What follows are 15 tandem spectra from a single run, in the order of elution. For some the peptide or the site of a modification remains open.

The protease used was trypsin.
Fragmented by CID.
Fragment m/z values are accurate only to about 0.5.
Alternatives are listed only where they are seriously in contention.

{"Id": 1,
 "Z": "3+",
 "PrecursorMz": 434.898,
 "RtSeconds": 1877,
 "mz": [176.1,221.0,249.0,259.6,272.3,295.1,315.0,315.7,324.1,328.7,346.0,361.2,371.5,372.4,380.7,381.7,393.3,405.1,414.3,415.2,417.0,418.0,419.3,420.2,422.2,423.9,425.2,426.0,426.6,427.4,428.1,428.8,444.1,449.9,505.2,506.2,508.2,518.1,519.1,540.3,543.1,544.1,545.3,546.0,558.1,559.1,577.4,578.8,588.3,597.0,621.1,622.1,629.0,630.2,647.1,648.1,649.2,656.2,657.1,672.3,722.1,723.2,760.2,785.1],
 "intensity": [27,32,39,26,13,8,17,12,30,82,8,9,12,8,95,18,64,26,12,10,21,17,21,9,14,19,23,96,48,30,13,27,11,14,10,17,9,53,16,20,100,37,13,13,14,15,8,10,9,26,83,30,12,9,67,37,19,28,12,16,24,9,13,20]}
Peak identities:
- y3, 405.1
- y4, 518.1
- y5, 647.1
- y5++, 324.1
- y6++, 380.7
- y9++, 559.1
- b3, 315.0
- b4, 444.1
- b5, 543.1
- b5++, 272.3
- b6, 656.2
- b6++, 328.7
- b7++, 393.3
- b8++, 449.9
- b10++ or y10-H2O++, 578.8
- y4 13C, 519.1
- b5 13C, 544.1
- y5 13C, 648.1
- b6 13C, 657.1
Potential peptides:
- KGEEVLEIEEK (99%)
Calculated monoisotopic mass: 1301.6715 Da; Intensity explained: 44%; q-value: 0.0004; Observed mass: 1301.672 Da; Order not shown by the fragments: K1-G2, E9-K11

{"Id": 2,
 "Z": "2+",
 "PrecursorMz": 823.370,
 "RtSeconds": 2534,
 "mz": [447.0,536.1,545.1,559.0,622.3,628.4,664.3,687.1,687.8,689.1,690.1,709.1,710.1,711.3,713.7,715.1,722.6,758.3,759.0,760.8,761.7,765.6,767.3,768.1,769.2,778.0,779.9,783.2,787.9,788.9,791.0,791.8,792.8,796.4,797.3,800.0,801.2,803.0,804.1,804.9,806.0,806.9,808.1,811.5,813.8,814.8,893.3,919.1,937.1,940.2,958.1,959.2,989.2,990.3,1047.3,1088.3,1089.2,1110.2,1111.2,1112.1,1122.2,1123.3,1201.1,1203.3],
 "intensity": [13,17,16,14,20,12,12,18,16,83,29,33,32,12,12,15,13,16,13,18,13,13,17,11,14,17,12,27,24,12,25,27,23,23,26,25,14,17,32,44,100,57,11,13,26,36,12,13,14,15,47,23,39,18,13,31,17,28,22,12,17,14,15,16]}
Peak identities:
- y5, 622.3
- y6, 709.1
- y8, 893.3
- y8++, 447.0
- y10, 1110.2
- b5, 536.1
- b9, 937.1
- b9-H2O, 919.1
Potential peptides:
- DTGYVGC(+57.02)ALSSNM(+15.99)VR (95%)
Calculated monoisotopic mass: 1644.7236 Da; Intensity explained: 10%; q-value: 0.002; Observed mass: 1644.725 Da; Order not shown by the fragments: D1-V5, G6-C7, A8-L9, S11-R15

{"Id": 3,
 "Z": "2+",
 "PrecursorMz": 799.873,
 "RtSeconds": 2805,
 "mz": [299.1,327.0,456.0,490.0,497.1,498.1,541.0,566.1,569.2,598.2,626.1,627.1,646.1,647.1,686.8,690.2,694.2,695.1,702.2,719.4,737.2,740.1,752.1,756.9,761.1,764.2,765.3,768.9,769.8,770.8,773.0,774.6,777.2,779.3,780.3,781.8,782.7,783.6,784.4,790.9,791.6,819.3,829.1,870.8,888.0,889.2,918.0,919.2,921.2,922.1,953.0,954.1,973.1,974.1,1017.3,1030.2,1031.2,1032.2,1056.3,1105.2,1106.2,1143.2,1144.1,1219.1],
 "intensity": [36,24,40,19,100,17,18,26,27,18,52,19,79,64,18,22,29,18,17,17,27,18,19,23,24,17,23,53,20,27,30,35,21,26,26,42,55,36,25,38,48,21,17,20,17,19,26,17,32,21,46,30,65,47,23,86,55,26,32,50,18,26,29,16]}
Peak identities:
- y6, 646.1
- y7, 761.1
- y9, 973.1
- y10, 1030.2
- y11, 1143.2
- b2, 327.0
- b3, 456.0
- b4, 569.2
- b5, 626.1
- b8, 953.0
- a2, 299.1
- a4, 541.0
- a5, 598.2
- parent-H2O++, 790.9
- b5 13C, 627.1
- b8 13C, 954.1
- y9 13C, 974.1
- y10 13C, 1031.2
Potential peptides:
- YYELGPDDPPYAAK (90%)
Calculated monoisotopic mass: 1597.7300 Da; Intensity explained: 36%; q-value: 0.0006; Observed mass: 1597.731 Da; Order not shown by the fragments: P6-D7, P9-K14

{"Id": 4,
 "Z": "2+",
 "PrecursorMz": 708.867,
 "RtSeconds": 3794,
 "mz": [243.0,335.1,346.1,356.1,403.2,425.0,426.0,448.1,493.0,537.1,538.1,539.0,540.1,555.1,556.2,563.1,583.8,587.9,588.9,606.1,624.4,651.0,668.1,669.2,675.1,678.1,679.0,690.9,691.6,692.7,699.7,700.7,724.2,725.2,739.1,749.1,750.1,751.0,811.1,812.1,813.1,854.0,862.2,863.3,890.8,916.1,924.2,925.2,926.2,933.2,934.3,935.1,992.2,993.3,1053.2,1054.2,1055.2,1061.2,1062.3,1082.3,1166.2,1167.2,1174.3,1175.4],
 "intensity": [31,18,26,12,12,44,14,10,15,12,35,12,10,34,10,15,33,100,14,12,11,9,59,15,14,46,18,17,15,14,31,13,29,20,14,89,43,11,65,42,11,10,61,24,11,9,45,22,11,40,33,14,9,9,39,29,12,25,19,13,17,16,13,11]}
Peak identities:
- y3, 425.0
- y4, 538.1
- y6, 724.2
- y7, 811.1
- y8, 924.2
- y9, 1053.2
- y10++, 583.8
- b4, 493.0
- b5, 606.1
- b9, 992.2
- b3-H2O, 346.1
- b6-H2O, 675.1
- parent-H2O++, 699.7
- y3 13C, 426.0
- y4 13C, 539.0
- y7 13C, 812.1
- y8 13C, 925.2
- y9 13C, 1054.2
Potential peptides:
- YSIELSSVLYDK (99%)
Calculated monoisotopic mass: 1415.7184 Da; Intensity explained: 33%; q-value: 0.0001; Observed mass: 1415.719 Da; Order not shown by the fragments: Y1-S2, S7-V8, Y10-K12

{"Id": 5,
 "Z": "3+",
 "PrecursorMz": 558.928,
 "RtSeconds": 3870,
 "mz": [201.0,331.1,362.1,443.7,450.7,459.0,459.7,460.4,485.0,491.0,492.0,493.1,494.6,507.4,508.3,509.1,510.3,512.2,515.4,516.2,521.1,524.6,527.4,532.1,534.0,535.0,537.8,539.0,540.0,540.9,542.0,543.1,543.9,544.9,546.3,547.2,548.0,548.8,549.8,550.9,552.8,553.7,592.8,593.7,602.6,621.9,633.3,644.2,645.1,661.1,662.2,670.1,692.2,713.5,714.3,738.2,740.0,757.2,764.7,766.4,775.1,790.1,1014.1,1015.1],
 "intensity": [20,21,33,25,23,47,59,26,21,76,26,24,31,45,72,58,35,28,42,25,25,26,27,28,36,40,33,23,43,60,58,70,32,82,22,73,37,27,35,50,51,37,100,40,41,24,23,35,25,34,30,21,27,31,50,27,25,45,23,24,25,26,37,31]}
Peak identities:
- y3, 362.1
- y4, 491.0
- y6, 661.1
- y6++, 331.1
- y7, 790.1
- y8++, 459.7
- y12++, 714.3
- b4, 509.1
- b6, 757.2
- b10++, 592.8
- b13++, 764.7
- y8-H2O++, 450.7
- parent-H2O+++, 552.8
- y4 13C, 492.0
Potential peptides:
- TFMETFQEVAESQK (99%)
Calculated monoisotopic mass: 1673.7607 Da; Intensity explained: 26%; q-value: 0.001; Observed mass: 1673.762 Da; Order not shown by the fragments: T1-F2, M3-E4, T5-F6, V9-A10, S12-Q13

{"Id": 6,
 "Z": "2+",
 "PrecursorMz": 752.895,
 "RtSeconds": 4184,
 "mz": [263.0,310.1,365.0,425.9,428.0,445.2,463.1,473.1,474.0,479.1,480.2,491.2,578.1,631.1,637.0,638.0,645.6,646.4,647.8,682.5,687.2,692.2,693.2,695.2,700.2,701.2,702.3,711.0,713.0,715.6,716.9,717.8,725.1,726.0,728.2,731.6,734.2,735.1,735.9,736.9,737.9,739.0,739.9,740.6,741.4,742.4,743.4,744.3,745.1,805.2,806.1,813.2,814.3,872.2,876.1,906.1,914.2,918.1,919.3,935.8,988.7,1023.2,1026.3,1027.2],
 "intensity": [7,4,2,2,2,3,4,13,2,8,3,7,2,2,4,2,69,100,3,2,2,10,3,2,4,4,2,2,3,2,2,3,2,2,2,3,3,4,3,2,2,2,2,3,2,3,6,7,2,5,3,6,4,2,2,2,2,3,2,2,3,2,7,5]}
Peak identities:
- y4, 479.1
- y6, 692.2
- y7, 805.2
- y11++, 645.6
- b6, 700.2
- b7, 813.2
- b9, 1026.3
- y4 13C, 480.2
- y6 13C, 693.2
- b9 13C, 1027.2
Potential peptides:
- DVPFQLINVNMSK (99%)
Calculated monoisotopic mass: 1503.7755 Da; Intensity explained: 31%; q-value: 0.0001; Observed mass: 1503.775 Da; Order not shown by the fragments: D1-V2, P3-L6, N8-V9, N10-K13

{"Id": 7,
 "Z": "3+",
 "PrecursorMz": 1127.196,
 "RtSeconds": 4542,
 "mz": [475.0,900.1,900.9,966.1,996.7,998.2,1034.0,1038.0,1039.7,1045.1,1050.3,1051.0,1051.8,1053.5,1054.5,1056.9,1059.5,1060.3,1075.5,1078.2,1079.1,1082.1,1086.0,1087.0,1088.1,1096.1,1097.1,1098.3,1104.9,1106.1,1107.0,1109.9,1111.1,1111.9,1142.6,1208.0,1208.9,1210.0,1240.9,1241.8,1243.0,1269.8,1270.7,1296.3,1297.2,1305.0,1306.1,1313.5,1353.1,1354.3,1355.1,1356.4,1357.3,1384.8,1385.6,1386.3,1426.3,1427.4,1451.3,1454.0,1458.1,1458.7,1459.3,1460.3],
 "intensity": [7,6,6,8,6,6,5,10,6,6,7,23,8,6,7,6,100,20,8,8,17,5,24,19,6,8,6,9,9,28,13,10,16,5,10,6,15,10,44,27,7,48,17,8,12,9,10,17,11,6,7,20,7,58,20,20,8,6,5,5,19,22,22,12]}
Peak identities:
- y19++, 1051.0
- y20++, 1086.0
- y21++, 1142.6
- y23++, 1240.9
- y24++, 1305.0
- y25++, 1384.8
- y26++, 1458.1
- y28+++, 1059.5
Potential peptides:
- FGPYFC(+57.02)QPVIAGLSDEDKPFIC(+57.02)TM(+15.99)DSIGAK (90%)
Calculated monoisotopic mass: 3378.5611 Da; Intensity explained: 31%; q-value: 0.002; Observed mass: 3378.566 Da; Order not shown by the fragments: F1-G2, P3-Y4, P8-V9, G12-K30

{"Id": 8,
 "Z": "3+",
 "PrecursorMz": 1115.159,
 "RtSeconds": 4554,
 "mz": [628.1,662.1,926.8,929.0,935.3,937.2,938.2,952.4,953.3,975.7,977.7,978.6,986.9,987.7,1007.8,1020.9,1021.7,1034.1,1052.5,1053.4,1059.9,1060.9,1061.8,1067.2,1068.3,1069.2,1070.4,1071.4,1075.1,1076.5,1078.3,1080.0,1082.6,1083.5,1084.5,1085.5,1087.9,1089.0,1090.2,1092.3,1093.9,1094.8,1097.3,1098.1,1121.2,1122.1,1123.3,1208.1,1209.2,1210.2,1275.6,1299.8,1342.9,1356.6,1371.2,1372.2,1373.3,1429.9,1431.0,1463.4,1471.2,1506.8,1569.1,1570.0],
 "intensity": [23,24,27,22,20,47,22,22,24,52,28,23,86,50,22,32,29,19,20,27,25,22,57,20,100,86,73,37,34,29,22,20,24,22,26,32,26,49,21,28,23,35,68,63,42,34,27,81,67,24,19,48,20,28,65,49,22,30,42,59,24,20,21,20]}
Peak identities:
- y10, 1121.2
- y11, 1208.1
- y12, 1371.2
- y19++, 1075.1
- b17++, 937.2
- b18++, 986.9
- b19++, 1068.3
- b23++, 1275.6
- b18-H2O++, 977.7
- y10 13C, 1122.1
- y11 13C, 1209.2
- y12 13C, 1372.2
Potential peptides:
- DGDQDNPEKVPDFVEGMVYSPTEAVC(+57.02)MTGR (60%)
Observed mass: 3342.455 Da

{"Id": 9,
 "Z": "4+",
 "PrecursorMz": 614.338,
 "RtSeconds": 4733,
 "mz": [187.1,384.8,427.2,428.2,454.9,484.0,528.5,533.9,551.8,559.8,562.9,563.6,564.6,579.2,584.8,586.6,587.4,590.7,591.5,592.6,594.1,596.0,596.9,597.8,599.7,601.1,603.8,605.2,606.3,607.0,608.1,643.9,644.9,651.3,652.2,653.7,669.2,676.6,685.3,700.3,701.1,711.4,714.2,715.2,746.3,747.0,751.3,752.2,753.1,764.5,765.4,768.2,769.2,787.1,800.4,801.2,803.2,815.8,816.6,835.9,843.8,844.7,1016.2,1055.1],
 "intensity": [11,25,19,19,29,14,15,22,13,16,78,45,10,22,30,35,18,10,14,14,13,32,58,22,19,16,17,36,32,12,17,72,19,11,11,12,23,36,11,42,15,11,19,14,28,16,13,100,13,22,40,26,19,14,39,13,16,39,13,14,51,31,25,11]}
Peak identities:
- y11++, 586.6
- y12++, 643.9
- y13++, 700.3
- y15++, 800.4
- y16++, 843.8
- y17+++, 596.0
- y21+++, 752.2
- b11++, 584.8
- b4 or y4-NH3, 427.2
Potential peptides:
- SLLLELVSAELNPETGSEKPTVK (99%)
Calculated monoisotopic mass: 2453.3265 Da; Intensity explained: 27%; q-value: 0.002; Observed mass: 2453.323 Da; Order not shown by the fragments: S1-L2, L3-L6, A9-E10, P13-K23

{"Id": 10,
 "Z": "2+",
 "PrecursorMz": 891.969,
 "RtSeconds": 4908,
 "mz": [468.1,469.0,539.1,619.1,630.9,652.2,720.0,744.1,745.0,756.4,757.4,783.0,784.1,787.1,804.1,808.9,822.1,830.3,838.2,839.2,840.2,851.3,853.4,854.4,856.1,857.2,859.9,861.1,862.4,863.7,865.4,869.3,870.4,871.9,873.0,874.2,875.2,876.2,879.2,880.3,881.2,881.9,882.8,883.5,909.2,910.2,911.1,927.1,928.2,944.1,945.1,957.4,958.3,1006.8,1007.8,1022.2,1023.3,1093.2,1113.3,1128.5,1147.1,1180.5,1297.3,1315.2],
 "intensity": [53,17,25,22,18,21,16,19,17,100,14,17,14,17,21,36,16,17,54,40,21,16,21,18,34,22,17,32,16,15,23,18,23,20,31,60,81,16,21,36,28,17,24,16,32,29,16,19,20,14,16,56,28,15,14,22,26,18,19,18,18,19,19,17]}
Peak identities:
- y4, 468.1
- y5, 539.1
- y6, 652.2
- y7, 838.2
- y8, 909.2
- y10, 1093.2
- y11, 1180.5
- b9, 874.2
- b9-H2O, 856.1
- b11-H2O, 1113.3
- parent-H2O++, 882.8
- y4 13C, 469.0
- b9-H2O 13C, 857.2
Potential peptides:
- TVSDSLSALAWIAYTGK (99%)
Calculated monoisotopic mass: 1781.9200 Da; Intensity explained: 25%; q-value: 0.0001; Observed mass: 1781.923 Da; Order not shown by the fragments: T1-L6, A8-L9, Y14-K17

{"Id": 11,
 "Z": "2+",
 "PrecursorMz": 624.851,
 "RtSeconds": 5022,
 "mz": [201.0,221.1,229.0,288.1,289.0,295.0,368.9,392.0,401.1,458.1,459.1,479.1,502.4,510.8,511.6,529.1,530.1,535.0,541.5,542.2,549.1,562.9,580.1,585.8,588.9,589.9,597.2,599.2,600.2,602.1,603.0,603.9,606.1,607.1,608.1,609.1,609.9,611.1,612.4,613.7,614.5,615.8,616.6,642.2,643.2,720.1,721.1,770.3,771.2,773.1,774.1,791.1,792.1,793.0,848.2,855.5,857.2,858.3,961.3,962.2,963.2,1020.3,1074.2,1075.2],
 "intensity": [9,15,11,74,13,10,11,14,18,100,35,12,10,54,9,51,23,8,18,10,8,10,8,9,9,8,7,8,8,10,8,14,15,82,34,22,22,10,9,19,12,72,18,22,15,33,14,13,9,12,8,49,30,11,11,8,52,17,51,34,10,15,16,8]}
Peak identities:
- y2, 288.1
- y3, 401.1
- y4, 458.1
- y5, 529.1
- y6, 642.2
- y7, 770.3
- y8, 857.2
- y9, 1020.3
- y9++, 510.8
- b2, 229.0
- b3, 392.0
- b4, 479.1
- b5, 607.1
- b6, 720.1
- b7, 791.1
- b8, 848.2
- b9, 961.3
- b10, 1074.2
- a2, 201.0
- parent-H2O++, 615.8
- y4 13C, 459.1
- y5 13C, 530.1
- b5 13C, 608.1
- b6 13C, 721.1
- b7 13C, 792.1
- y8 13C, 858.3
- b9 13C, 962.2
- b10 13C, 1075.2
Potential peptides:
- DLYSQLAGILR (99%)
Calculated monoisotopic mass: 1247.6874 Da; Intensity explained: 70%; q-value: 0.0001; Observed mass: 1247.687 Da; Order not shown by the fragments: D1-L2

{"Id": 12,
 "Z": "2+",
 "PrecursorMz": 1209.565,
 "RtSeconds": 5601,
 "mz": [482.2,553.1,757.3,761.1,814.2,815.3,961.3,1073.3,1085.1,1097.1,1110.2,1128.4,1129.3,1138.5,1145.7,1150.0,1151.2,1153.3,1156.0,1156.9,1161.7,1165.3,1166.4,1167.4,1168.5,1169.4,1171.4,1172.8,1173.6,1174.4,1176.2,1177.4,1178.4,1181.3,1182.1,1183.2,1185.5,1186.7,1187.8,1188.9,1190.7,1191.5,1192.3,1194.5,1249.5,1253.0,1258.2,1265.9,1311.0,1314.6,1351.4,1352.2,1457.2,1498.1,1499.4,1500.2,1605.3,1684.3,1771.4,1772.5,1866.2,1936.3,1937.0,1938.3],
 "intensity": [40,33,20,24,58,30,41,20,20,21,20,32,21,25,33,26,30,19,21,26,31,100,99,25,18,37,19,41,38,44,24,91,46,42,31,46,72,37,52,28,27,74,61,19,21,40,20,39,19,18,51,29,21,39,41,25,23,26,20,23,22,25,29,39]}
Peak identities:
- y4, 482.2
- y5, 553.1
- y7, 757.3
- y8, 814.2
- y9, 961.3
- y11, 1165.3
- y12, 1351.4
- y21++, 1153.3
- b13, 1457.2
- y8 13C, 815.3
- y12 13C, 1352.2
Potential peptides:
- LM(+15.99)ADAESGEFWGFFGGFAPLPR (90%)
Calculated monoisotopic mass: 2417.1151 Da; Intensity explained: 20%; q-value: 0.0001; Observed mass: 2417.115 Da; Order not shown by the fragments: M2-F10, G12-F13, G16-F17, P19-R22

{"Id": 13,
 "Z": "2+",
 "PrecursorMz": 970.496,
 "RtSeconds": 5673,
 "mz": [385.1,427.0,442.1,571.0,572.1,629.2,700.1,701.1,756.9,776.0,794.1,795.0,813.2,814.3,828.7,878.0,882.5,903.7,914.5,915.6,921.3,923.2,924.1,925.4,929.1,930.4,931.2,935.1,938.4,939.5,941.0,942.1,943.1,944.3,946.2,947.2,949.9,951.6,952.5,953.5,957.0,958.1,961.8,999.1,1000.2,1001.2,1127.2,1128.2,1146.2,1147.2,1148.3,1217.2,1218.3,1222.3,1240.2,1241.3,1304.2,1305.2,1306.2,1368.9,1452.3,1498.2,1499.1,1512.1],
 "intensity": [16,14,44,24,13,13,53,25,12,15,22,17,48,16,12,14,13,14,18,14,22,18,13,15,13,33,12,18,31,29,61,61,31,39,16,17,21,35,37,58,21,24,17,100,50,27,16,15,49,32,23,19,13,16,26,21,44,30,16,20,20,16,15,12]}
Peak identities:
- y3, 385.1
- y4, 442.1
- y5, 571.0
- y6, 700.1
- y7, 813.2
- y8, 942.1
- y9, 999.1
- y10, 1146.2
- y11, 1217.2
- y12, 1304.2
- b7, 794.1
- b8, 941.0
- b10, 1127.2
- b11, 1240.2
- b13, 1498.2
- b7-H2O, 776.0
- b8-H2O, 923.2
- b11-H2O, 1222.3
- y6 13C, 701.1
- y7 13C, 814.3
- b8-H2O 13C, 924.1
- y8 13C, 943.1
- y9 13C, 1000.2
- y10 13C, 1147.2
- y11 13C, 1218.3
- b11 13C, 1241.3
- y12 13C, 1305.2
- b13 13C, 1499.1
Potential peptides:
- LLDFFSAFGEIEEGPLR (99%)
Calculated monoisotopic mass: 1938.9727 Da; Intensity explained: 54%; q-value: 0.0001; Observed mass: 1938.977 Da; Order not shown by the fragments: L1-F5, P15-R17

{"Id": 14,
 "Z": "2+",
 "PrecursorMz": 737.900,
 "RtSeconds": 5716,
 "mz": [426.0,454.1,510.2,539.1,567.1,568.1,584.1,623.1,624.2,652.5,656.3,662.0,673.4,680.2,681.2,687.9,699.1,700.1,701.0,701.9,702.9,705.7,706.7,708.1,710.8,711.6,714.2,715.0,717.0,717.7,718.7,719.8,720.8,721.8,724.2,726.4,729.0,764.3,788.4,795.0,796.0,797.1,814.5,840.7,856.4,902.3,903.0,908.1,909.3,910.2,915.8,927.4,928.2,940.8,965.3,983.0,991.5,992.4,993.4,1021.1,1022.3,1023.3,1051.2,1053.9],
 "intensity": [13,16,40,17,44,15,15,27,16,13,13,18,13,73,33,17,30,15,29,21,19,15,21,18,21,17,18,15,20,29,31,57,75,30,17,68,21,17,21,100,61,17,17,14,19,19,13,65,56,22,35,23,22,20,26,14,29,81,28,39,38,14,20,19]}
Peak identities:
- y4, 510.2
- y5, 623.1
- y7, 795.0
- y8, 908.1
- y9, 1021.1
- b4, 454.1
- b5, 567.1
- b6, 680.2
- b9, 965.3
- a4, 426.0
- a5, 539.1
- parent-H2O++, 729.0
- b5 13C, 568.1
- b6 13C, 681.2
- y7 13C, 796.0
Potential peptides:
- GPLWILGDIFMGR (90%)
Calculated monoisotopic mass: 1473.7802 Da; Intensity explained: 32%; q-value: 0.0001; Observed mass: 1473.785 Da; Order not shown by the fragments: G1-W4, G7-D8, F10-R13

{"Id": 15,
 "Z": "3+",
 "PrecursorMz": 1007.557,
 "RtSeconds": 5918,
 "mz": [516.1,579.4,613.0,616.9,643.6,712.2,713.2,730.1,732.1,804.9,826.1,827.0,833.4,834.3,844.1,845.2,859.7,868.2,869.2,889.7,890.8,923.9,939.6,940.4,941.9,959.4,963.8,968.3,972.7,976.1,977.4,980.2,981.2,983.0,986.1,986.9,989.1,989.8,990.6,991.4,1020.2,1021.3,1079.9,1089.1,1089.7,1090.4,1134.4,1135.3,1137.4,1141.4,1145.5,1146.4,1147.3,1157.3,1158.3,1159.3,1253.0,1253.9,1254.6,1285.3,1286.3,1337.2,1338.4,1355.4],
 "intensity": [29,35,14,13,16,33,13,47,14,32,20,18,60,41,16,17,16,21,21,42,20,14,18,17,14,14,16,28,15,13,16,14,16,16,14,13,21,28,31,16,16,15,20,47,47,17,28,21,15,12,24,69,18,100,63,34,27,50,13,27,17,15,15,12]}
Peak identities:
- y8, 732.1
- y10, 959.4
- y12, 1157.3
- y13, 1285.3
- y16++, 804.9
- y17++, 833.4
- y18++, 889.7
- y19++, 939.6
- y22++, 1089.1
- y23++, 1146.4
- y25++, 1253.0
- b5, 516.1
- b6, 616.9
- b7, 730.1
- b8, 844.1
- b13, 1355.4
- b17++, 868.2
- b7-H2O, 712.2
- b8-H2O, 826.1
- b7-H2O 13C, 713.2
- y12 13C, 1158.3
- y13 13C, 1286.3
Potential peptides:
- GIDMVTINPAMVIGPLLQPTLNTSAAAIAK (90%)
Calculated monoisotopic mass: 3019.6450 Da; Intensity explained: 46%; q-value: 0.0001; Observed mass: 3019.649 Da; Order not shown by the fragments: G1-V5, P9-M11, P15-L17, P19-T20, L21-N22, T23-K30